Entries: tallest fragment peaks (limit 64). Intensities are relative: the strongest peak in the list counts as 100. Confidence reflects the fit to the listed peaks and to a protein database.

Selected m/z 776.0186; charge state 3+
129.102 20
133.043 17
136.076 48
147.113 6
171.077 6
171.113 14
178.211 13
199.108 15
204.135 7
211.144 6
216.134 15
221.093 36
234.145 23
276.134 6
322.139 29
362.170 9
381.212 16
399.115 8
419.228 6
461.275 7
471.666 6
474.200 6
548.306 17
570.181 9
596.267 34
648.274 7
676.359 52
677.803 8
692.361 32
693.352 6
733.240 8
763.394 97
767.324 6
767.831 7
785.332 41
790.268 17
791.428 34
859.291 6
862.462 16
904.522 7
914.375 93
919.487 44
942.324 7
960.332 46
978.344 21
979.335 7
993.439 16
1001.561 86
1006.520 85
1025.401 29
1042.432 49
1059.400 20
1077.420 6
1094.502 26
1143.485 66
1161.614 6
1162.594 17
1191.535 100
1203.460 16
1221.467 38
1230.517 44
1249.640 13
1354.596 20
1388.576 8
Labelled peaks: {"147.11": "y1+", "204.14": "y2+", "461.28": "y5+", "548.31": "y6+", "676.36": "y8+", "763.39": "y9+", "862.46": "y10+", "919.49": "y11+", "1006.52": "y12+", "1162.59": "y14+", "1249.64": "y15+", "570.18": "b5+", "733.24": "b6+", "790.27": "b7+", "978.34": "b9+", "1077.42": "b10+", "1221.47": "b12+", "129.10": "y1-H2O+", "859.29": "b8-H2O+", "960.33": "b9-H2O+", "1059.40": "b10-H2O+", "1203.46": "b12-H2O+", "136.08": "Y immonium"}
Best hit: DDHSDYGSTVSGVSGVSGASGSLGK
ID confidence: confident, 99%
PTMs: none | Precursor error: -0.7 ppm | Intensity explained: 39% | Cleavages seen: 16 of 24 | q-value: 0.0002 | Neutral mass: 2325.034 Da | Stretches of unproven order: D1-D5, S8-T9, G18-A19, G21-L23

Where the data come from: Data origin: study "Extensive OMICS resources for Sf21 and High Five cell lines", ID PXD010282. Species in the dataset: Spodoptera frugiperda and Trichoplusia ni. The digestion used trypsin. Where isotope peaks gave a fragment's charge, it was converted to its singly charged m/z.